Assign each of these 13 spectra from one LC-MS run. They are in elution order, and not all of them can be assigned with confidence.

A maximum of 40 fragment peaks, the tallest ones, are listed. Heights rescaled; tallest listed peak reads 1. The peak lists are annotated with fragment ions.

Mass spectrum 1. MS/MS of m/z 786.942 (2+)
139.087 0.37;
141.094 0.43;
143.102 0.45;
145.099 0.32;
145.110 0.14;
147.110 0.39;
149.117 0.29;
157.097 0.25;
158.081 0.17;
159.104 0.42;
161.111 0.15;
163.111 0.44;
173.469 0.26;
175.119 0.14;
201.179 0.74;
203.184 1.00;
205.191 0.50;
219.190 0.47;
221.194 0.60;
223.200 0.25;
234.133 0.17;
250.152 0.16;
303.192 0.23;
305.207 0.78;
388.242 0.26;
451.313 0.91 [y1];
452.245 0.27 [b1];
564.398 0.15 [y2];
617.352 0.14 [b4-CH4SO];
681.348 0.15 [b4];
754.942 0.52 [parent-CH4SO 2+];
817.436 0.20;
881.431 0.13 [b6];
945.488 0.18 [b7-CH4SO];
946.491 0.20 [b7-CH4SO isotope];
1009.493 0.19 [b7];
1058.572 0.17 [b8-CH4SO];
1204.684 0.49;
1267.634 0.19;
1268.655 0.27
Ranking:
* [iTRAQ8plex]-M[Oxidation]TGAAEQIK[iTRAQ8plex] - 0.80
* something unlisted - 0.20

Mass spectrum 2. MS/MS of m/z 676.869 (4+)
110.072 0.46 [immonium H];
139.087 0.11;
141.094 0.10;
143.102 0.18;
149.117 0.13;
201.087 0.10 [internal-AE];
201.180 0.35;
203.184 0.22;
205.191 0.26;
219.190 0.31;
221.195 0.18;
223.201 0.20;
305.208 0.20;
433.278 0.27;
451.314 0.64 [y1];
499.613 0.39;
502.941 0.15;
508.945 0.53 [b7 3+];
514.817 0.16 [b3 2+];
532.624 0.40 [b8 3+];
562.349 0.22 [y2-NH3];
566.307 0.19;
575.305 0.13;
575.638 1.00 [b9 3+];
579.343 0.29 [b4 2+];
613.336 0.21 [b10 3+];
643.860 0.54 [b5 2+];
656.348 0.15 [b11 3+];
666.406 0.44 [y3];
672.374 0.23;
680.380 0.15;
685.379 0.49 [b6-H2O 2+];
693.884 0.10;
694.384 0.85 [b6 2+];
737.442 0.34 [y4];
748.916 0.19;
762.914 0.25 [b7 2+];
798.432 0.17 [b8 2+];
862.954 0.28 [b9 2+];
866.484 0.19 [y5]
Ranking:
* [iTRAQ8plex]-QK[iTRAQ8plex]YEETHAELEASQK[iTRAQ8plex] with an M+1 precursor - 0.99
Modified residues: an iTRAQ 8-plex tag on the N-terminus, an iTRAQ 8-plex tag on K2 and an iTRAQ 8-plex tag on K15
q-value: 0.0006

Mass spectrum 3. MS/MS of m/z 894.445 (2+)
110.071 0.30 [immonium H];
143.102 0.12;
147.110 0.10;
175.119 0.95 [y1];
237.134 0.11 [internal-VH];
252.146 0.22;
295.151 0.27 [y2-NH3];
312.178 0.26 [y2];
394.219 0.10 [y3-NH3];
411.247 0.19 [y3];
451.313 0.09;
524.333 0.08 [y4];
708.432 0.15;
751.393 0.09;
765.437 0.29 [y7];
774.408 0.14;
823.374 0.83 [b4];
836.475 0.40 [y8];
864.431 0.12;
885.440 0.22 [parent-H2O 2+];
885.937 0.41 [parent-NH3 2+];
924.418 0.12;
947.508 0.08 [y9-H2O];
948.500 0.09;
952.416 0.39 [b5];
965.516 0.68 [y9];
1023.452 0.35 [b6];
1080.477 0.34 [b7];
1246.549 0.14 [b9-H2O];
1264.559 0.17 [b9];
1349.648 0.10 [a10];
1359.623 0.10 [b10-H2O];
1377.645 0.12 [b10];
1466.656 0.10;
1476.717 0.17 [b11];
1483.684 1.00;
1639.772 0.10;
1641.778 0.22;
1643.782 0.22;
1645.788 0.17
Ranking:
* [iTRAQ8plex]-Q[Ammonia-loss]EYDEAGPSIVHR - 0.70
* something unlisted - 0.30

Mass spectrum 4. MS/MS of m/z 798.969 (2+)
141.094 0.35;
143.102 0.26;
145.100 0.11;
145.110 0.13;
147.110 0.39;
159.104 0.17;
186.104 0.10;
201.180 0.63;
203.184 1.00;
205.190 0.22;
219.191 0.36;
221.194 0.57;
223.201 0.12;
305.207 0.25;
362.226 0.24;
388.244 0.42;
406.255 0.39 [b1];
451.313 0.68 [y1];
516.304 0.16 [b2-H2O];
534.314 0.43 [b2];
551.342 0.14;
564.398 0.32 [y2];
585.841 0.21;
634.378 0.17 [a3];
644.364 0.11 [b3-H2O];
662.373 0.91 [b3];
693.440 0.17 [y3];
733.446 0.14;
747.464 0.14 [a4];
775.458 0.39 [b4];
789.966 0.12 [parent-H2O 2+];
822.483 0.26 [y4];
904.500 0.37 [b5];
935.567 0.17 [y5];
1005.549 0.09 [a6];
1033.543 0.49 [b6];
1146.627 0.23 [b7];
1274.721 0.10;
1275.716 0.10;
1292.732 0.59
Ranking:
* [iTRAQ8plex]-TQQIEELK[iTRAQ8plex] - 0.50
* [iTRAQ8plex]-TQQLEELK[iTRAQ8plex] - 0.50

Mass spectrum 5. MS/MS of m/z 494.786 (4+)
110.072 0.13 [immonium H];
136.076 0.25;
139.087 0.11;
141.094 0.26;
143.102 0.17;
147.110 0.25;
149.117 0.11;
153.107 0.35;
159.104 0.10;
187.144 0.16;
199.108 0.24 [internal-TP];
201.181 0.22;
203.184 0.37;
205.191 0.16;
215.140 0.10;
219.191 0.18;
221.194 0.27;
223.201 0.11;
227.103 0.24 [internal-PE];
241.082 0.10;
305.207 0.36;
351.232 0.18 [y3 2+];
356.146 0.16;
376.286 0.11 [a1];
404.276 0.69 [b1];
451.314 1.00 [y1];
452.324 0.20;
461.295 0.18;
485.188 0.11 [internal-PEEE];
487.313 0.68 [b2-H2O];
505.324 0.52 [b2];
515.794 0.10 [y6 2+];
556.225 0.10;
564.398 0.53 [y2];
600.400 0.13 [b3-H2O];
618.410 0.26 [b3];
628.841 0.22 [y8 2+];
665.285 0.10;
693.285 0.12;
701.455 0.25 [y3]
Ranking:
* [iTRAQ8plex]-VTLTPEEEAHLK[iTRAQ8plex] with an M+1 precursor - 0.99
Modified residues: an iTRAQ 8-plex tag on the N-terminus and an iTRAQ 8-plex tag on K12
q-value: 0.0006

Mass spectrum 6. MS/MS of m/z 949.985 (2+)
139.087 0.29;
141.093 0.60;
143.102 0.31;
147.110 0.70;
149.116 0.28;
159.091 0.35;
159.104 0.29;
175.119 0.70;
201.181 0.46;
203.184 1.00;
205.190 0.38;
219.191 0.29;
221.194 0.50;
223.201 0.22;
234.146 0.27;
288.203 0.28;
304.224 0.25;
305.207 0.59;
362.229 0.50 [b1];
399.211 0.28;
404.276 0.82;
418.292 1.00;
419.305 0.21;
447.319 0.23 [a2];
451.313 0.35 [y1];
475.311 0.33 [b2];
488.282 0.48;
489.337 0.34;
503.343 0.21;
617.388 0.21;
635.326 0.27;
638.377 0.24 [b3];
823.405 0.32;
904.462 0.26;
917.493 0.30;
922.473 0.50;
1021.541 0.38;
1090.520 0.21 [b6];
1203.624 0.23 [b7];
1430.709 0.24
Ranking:
* [iTRAQ8plex]-GLYC[Carbamidomethyl]YELDEK[iTRAQ8plex] with an M+1 precursor - 0.65
* [iTRAQ8plex]-VVESM[Oxidation]QSTLDAEIR with an M+1 precursor - 0.15
* something unlisted - 0.20

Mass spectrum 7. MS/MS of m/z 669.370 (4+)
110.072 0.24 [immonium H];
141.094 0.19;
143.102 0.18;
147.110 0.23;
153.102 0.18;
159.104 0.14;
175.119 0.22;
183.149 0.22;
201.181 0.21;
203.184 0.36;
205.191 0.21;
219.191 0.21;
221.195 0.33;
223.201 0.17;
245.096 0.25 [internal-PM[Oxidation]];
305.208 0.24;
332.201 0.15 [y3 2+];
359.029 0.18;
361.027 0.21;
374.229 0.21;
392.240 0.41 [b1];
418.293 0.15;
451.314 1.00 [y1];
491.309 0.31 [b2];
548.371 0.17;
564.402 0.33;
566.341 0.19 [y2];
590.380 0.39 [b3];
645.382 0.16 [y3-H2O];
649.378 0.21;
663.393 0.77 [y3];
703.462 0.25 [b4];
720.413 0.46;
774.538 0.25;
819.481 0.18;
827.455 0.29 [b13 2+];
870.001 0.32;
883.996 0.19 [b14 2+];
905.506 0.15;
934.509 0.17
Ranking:
* [iTRAQ8plex]-SVVLMSHLGRPDGIPM[Oxidation]PDK[iTRAQ8plex] with an M+1 precursor - 0.70
* [iTRAQ8plex]-SVVLMSHLGRPDGIP[Oxidation]MPDK[iTRAQ8plex] with an M+1 precursor - 0.25

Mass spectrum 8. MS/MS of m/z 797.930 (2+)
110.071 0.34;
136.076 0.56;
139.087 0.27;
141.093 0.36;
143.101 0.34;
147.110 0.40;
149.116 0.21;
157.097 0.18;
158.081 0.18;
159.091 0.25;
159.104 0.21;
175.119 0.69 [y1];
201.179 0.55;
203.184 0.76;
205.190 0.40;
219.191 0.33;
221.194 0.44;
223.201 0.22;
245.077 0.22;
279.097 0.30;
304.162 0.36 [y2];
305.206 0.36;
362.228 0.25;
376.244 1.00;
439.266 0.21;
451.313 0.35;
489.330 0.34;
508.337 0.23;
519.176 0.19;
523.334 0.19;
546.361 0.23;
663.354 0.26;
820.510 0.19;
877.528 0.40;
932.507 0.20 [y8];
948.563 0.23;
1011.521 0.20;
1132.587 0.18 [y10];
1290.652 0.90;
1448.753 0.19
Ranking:
* [iTRAQ8plex]-GTAEVSSILEER - 0.90
Modified residues: an iTRAQ 8-plex tag on the N-terminus
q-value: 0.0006

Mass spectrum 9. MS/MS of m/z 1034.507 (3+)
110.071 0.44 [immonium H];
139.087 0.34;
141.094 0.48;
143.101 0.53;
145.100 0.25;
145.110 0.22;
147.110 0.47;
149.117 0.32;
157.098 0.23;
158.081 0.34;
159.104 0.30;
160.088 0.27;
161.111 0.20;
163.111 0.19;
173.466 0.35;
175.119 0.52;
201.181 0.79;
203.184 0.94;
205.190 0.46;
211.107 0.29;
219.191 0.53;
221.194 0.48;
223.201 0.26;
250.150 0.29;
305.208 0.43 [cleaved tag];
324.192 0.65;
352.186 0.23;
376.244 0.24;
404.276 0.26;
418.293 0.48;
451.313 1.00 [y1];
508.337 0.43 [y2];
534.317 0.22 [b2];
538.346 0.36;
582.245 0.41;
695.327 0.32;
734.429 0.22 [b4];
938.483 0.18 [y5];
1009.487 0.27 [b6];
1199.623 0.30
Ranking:
* [iTRAQ8plex]-TQTVC[Carbamidomethyl]DFTN[Deamidated]GELVQHQEWDGK[iTRAQ8plex] - 0.55
* [iTRAQ8plex]-TQTVC[Carbamidomethyl]DFTNGELVQHQEWDGK[iTRAQ8plex] with an M+1 precursor - 0.25
* something unlisted - 0.20

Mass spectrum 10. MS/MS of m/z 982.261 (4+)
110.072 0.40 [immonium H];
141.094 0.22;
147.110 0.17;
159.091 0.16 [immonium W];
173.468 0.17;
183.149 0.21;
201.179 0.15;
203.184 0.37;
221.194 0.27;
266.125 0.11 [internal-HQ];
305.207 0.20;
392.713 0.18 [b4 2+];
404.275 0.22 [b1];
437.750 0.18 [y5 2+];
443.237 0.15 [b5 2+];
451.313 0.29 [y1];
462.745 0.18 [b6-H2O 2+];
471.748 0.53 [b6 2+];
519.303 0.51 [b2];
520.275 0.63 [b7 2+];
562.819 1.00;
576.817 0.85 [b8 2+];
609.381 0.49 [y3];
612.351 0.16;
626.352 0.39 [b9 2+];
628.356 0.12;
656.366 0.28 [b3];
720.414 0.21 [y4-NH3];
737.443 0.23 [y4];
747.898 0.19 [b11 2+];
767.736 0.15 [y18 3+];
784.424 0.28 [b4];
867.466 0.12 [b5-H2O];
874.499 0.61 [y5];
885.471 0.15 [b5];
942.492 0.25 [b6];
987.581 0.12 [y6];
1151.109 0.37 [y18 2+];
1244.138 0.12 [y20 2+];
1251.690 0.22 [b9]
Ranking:
* [iTRAQ8plex]-VDHQTGPIVWGEPGTNGQHAFYQLIHQGTK[iTRAQ8plex] with an M+2 precursor - 0.90
* [iTRAQ8plex]-VDHQTGPIVWGEPGTN[Deamidated]GQHAFYQLIHQGTK[iTRAQ8plex] with an M+1 precursor - 0.05
Modified residues: an iTRAQ 8-plex tag on the N-terminus and an iTRAQ 8-plex tag on K30
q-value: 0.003

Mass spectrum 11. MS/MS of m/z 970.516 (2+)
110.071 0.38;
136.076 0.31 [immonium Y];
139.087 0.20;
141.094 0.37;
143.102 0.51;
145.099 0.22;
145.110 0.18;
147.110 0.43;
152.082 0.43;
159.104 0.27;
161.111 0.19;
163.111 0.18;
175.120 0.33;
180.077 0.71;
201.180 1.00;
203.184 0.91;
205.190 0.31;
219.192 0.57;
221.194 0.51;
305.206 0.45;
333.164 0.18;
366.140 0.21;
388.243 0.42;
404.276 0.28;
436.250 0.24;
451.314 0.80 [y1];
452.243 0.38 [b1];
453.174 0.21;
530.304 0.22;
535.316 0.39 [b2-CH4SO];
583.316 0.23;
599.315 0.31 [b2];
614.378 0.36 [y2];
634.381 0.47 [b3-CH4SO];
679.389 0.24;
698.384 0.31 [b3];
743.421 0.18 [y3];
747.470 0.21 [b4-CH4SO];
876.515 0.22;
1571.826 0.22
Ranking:
* [iTRAQ8plex]-M[Oxidation]FVLEQEEYK[iTRAQ8plex] - 0.99
Modified residues: an iTRAQ 8-plex tag on the N-terminus, oxidation on M1 and an iTRAQ 8-plex tag on K10
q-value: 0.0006

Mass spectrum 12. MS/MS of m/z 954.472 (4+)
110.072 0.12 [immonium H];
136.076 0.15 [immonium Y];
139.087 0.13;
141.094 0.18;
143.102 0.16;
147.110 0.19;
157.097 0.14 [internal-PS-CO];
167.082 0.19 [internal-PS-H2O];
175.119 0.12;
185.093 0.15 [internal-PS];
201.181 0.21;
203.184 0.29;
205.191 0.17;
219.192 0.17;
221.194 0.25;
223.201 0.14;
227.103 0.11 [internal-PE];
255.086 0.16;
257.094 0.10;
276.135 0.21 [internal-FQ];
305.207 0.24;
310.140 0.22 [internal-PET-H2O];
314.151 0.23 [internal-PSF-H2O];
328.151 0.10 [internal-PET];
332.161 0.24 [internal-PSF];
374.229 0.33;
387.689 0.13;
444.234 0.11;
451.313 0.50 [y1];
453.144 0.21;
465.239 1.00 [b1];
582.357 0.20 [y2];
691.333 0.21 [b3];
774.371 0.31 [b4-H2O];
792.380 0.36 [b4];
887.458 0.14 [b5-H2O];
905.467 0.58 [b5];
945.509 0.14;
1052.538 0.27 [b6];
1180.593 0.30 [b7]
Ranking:
* [iTRAQ8plex]-C[Carbamidomethyl]PETLFQPSFIGM[Oxidation]ESAGIHETTYNSIMK[iTRAQ8plex] with an M+2 precursor - 0.55
* [iTRAQ8plex]-C[Carbamidomethyl]PETLFQP[Oxidation]SFIGMESAGIHETTYNSIMK[iTRAQ8plex] with an M+2 precursor - 0.20
* [iTRAQ8plex]-C[Carbamidomethyl]PETLFQPSFIGMESAGIH[Oxidation]ETTYNSIMK[iTRAQ8plex] with an M+2 precursor - 0.05
* something unlisted - 0.20

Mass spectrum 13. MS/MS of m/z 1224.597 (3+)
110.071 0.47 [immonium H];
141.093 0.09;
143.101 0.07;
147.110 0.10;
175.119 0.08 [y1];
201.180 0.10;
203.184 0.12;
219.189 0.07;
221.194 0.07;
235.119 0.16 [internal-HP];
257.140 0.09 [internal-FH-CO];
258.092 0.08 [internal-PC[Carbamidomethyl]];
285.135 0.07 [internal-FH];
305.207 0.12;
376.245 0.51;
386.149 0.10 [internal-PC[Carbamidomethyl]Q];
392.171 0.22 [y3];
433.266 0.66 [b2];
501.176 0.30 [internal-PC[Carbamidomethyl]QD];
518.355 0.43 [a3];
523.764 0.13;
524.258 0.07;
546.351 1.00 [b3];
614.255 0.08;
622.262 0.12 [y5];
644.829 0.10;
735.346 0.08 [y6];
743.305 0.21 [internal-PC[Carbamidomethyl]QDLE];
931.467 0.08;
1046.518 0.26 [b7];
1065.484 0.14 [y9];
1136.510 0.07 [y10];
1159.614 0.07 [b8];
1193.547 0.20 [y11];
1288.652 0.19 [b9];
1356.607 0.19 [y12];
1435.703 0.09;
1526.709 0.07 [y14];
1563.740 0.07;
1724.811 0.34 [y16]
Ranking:
* [iTRAQ8plex]-AGLPC[Carbamidomethyl]QDLEFVQFHPTGIYGAGC[Carbamidomethyl]LITEGC[Carbamidomethyl]R with an M+1 precursor - 0.98
Modified residues: an iTRAQ 8-plex tag on the N-terminus, carbamidomethylation on C5, carbamidomethylation on C23 and carbamidomethylation on C29
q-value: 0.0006

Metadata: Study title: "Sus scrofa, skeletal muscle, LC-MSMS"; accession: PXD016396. Organism(s): Sus scrofa domesticus. Recorded for this sample: run type: fraction series; strain: Duroc x Landrace x Large White crossbred; material: longissimus dorsi skeletal muscle; multiplexed diets: control (1.31% lysine), lysine deficiency (0.83% lysine), lysine rescue, pooled reference; fraction: 8. Proteins were cut into peptides with trypsin. Fragmentation was carried out by HCD, with Orbitrap Fusion as the instrument.